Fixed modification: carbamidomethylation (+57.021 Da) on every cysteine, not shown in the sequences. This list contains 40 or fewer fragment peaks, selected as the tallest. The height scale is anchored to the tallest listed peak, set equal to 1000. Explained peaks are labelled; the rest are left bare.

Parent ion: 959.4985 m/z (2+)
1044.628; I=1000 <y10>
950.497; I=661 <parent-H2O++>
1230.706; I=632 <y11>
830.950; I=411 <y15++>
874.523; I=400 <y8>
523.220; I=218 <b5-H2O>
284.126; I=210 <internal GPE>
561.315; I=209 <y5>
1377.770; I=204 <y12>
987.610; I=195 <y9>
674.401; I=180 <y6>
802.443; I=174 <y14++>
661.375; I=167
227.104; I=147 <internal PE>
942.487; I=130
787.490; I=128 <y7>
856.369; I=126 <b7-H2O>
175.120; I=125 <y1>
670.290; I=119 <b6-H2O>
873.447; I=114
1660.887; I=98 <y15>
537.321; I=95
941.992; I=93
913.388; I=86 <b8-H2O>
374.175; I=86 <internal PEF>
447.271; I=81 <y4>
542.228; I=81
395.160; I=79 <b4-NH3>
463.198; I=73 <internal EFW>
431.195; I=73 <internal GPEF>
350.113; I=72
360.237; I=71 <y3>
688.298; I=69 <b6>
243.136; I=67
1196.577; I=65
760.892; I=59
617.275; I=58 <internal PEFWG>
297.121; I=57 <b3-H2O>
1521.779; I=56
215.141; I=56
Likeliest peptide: EQGPEFWGLSLINSGKR (confidence 99%)
Elemental formula: C86H132N24O26
Monoisotopic mass: 1916.9745 Da
Error: +4.2 ppm
Bonds covered: 13 of 16
Protein: Zinc finger and SCAN domain-containing protein 20 (ZSCAN20, P17040)
Protein positions: 269-285
Protein's organism: Homo sapiens
Stretches of unproven order: E1-Q2, P4-E5, G15-K16

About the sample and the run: organism=Homo sapiens. Protease used: trypsin. Acquired with HCD fragmentation.